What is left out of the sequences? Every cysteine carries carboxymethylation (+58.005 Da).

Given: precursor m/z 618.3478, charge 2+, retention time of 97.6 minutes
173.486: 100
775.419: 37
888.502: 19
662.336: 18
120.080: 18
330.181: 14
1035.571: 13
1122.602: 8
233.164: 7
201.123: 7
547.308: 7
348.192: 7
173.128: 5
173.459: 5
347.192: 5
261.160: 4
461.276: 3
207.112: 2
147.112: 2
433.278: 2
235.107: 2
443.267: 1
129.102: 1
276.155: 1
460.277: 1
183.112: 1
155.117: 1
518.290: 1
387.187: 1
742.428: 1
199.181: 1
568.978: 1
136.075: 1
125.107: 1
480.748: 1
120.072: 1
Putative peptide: ISFKIEEEIK - low, 50% / ISFIKEEEIK - low, 45%
Two adjacent residues could be the other way round.
Precursor neutral mass: 1234.681 Da
Labelled peaks for the leading candidate: 147.112 = y1, 888.502 = y7, 1035.571 = y8, 1122.602 = y9, 201.123 = b2, 348.192 = b3, 129.102 = y1-H2O, 183.112 = b2-H2O, 330.181 = b3-H2O, 173.128 = a2, 120.080 = F immonium

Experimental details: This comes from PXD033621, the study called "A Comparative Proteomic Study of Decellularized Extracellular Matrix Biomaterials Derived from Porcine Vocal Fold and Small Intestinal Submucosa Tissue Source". The sample was obtained from Sus scrofa. Sample conditions: material: vocal fold; treatment: native (not decellularized). Enzyme used for proteolysis: trypsin. The instrument used was Orbitrap Fusion.